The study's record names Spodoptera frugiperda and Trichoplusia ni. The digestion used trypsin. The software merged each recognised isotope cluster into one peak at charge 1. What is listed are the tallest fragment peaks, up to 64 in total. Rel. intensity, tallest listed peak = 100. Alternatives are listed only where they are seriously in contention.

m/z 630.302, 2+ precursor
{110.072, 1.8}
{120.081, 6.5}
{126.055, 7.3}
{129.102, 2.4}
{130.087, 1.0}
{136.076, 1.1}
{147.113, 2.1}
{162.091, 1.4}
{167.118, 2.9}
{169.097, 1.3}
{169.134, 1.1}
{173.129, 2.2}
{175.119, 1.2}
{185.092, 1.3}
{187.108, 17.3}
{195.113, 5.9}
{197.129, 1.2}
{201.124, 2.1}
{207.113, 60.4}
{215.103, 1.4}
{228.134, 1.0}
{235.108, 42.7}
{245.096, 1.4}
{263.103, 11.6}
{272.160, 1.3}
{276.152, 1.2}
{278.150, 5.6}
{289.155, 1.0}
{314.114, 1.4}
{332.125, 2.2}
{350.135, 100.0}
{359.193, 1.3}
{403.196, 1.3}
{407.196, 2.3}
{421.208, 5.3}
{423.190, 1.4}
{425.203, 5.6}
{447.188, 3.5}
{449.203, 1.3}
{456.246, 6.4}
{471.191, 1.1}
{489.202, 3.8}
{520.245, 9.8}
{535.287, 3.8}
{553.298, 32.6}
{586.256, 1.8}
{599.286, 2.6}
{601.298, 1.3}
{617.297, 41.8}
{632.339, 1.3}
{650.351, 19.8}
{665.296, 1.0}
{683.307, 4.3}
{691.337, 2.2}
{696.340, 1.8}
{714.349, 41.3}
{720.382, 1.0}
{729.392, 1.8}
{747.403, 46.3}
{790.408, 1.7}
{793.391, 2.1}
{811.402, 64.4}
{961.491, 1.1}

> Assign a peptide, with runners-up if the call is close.
SFDVPPPPM(ox)EK
Certainty: confident, 99%

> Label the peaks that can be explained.
y1	147.113
y2	276.152
y3	423.190
y4	520.245
y5	617.297
y6	714.349
y7	811.402
b2	235.108
b3	350.135
b4	449.203
y1-H2O	129.102
y1-NH3	130.087
y3-CH4SO	359.193
y4-CH4SO	456.246
y5-CH4SO	553.298
y5-H2O	599.286
y6-CH4SO	650.351
y6-H2O	696.340
y7-CH4SO	747.403
y7-H2O	793.391
b3-H2O	332.125
a2	207.113
a4	421.208
internal PP-CO	167.118
internal VP-CO	169.134
internal DV-CO	187.108
internal PP	195.113
internal VP	197.129
internal DV	215.103
internal PM(ox)	245.096
internal FD	263.103
internal PPM(ox)E	471.191
internal PPPPM(ox)E	665.296
imm. F	120.081

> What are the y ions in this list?
y1, y2, y3, y4, y5, y6 and y7.

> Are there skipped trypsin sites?
Missed sites: 0.

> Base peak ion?
The signal at m/z 350.135 is annotated b3: the first 3 residues (SFD), charge 1+.